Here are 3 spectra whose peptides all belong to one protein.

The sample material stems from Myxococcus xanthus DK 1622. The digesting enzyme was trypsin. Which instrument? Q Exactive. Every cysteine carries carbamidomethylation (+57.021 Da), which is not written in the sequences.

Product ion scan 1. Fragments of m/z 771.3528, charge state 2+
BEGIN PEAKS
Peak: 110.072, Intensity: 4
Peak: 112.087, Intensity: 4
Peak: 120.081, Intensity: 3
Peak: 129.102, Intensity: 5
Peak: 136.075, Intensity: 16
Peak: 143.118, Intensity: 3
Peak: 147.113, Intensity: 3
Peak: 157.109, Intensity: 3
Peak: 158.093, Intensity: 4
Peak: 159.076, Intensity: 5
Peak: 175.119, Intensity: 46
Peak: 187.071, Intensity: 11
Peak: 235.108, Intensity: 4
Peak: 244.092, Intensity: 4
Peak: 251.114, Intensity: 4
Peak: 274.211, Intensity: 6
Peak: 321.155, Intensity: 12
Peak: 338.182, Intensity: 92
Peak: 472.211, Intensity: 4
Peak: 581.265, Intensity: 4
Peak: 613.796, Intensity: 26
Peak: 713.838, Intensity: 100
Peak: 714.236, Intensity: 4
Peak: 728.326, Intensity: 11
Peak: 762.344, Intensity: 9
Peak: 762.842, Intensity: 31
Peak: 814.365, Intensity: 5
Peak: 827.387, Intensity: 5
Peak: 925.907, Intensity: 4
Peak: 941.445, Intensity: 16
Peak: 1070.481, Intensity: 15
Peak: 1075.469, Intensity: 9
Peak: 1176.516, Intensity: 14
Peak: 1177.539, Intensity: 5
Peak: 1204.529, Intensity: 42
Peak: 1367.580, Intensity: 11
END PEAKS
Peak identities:
y1: 175.119
y2: 338.182
y4: 581.265
y5: 728.326
y7: 941.445
y8: 1070.481
y9^2: 613.796
y11^2: 713.838
b2: 187.071
b4: 472.211
b7: 814.365
b9: 1075.469
b10: 1204.529
b11: 1367.580
y1-H2O: 157.109
y1-NH3: 158.093
y2-NH3: 321.155
a2: 159.076
a10: 1176.516
precursor-H2O^2: 762.344
precursor-NH3^2: 762.842
internal EN: 244.092
R-NH3 immonium: 112.087
F immonium: 120.081
Y immonium: 136.075
Plausible peptides:
1) DAERENVFNEYR 99%

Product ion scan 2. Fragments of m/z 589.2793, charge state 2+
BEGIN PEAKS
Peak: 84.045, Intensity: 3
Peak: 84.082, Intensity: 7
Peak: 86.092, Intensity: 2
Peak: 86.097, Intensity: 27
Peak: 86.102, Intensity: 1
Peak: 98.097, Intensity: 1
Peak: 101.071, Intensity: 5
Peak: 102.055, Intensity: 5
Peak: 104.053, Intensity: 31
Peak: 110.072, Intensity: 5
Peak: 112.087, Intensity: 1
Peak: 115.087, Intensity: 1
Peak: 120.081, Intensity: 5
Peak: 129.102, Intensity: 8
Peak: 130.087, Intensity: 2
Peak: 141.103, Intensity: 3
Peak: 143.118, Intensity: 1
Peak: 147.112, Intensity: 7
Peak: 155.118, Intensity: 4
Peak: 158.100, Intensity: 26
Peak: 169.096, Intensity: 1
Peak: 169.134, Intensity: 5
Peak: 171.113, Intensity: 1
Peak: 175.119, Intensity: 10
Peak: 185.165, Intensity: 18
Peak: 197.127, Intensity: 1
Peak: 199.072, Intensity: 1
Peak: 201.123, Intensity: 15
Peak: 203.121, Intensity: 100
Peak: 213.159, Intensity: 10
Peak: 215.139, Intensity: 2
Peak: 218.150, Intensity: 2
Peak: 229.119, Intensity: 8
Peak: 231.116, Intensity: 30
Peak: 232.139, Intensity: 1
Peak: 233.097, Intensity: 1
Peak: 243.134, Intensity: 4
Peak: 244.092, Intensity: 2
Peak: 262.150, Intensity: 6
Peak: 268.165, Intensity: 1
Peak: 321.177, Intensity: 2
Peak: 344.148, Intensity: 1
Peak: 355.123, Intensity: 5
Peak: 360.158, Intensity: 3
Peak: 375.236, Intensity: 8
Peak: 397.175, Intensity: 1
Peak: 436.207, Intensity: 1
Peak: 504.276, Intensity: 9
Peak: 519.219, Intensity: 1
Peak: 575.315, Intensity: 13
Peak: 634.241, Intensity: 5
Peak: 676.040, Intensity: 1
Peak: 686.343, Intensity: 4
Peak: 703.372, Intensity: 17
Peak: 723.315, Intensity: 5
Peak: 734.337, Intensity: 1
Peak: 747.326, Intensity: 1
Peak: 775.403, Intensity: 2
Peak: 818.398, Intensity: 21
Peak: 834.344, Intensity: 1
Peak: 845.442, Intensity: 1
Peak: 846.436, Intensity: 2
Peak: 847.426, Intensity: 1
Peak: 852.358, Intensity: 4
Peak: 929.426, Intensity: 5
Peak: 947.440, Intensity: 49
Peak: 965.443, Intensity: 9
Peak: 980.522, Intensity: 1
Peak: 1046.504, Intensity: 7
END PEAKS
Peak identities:
y1: 175.119
y2: 262.150
y3: 375.236
y4: 504.276
y5: 575.315
y6: 703.372
y7: 818.398
y8: 947.440
y9: 1046.504
b2: 231.116
b3: 360.158
y6-NH3: 686.343
y8-H2O: 929.426
a2: 203.121
internal LS: 201.123
internal EL-CO: 215.139
internal VE: 229.119
internal EL: 243.134
internal DQ: 244.092
E-H2O immonium: 84.045
L/I immonium: 86.097
Q immonium: 101.071
E immonium: 102.055
M immonium: 104.053
R-NH3 immonium: 112.087
Plausible peptides:
1) MVEDQAELSR 99%
Probably mixed in: VILEGETDSSK (2+), giving y1 147.112, b2 213.159, y3 321.177, y7 723.315, y8 852.358, y9 965.443

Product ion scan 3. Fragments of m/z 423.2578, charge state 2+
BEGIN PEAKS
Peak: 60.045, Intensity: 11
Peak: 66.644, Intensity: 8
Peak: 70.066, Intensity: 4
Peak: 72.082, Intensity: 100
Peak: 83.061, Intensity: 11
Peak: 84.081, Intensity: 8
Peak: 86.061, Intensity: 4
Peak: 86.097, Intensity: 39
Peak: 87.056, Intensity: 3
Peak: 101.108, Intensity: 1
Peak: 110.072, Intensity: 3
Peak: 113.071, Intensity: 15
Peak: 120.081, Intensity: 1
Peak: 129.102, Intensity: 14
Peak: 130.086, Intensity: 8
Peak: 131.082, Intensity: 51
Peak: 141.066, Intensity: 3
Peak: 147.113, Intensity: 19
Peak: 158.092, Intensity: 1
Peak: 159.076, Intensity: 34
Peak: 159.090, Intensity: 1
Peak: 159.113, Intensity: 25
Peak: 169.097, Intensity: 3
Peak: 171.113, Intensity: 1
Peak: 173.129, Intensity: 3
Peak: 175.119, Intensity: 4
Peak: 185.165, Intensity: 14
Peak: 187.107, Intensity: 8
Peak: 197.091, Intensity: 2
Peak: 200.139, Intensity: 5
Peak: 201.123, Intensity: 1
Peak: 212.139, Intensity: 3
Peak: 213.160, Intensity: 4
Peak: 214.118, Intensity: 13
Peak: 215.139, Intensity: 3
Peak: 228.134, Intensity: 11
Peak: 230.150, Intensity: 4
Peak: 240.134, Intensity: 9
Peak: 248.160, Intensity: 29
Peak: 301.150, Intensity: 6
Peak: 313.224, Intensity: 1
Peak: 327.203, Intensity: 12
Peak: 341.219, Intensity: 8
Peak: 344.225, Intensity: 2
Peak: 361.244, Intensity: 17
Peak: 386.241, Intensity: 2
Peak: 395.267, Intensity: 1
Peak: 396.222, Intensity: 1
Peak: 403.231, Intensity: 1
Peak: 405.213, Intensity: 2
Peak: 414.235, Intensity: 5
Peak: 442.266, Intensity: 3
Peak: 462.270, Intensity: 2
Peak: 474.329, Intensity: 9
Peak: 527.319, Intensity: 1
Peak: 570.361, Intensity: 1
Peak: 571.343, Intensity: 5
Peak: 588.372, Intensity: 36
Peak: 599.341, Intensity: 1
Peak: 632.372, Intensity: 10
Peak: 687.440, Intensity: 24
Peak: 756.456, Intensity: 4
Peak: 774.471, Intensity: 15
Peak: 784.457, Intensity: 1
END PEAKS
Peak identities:
y1: 147.113
y2: 248.160
y3: 361.244
y4: 474.329
y5: 588.372
y6: 687.440
y6^2: 344.225
y7: 774.471
b2: 159.076
y1-H2O: 129.102
y1-NH3: 130.086
y5-H2O: 570.361
y5-NH3: 571.343
y7-H2O: 756.456
b2-H2O: 141.066
b3-H2O: 240.134
a2: 131.082
a3: 230.150
internal SV-CO: 159.113
internal SV-H2O: 169.097
internal SV: 187.107
internal NL-CO: 200.139
internal VN: 214.118
internal LT: 215.139
internal NL: 228.134
internal SVN: 301.150
internal VNL: 327.203
internal NLL: 341.219
internal SVNL: 414.235
internal NLLT: 442.266
S immonium: 60.045
V immonium: 72.082
K-NH3 immonium: 84.081
L/I immonium: 86.097
N immonium: 87.056
K immonium: 101.108
Plausible peptides:
1) ASVNLLTK 99%

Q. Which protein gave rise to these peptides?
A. Transcription termination/antitermination protein NusA (nusA, Q1DAM8).

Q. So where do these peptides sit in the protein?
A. DAERENVFNEYR (155-166), ASVNLLTK (234-241), MVEDQAELSR (444-453).

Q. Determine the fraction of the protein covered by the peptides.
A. Of the 566 residues in the protein, the peptides cover 30, or 5%.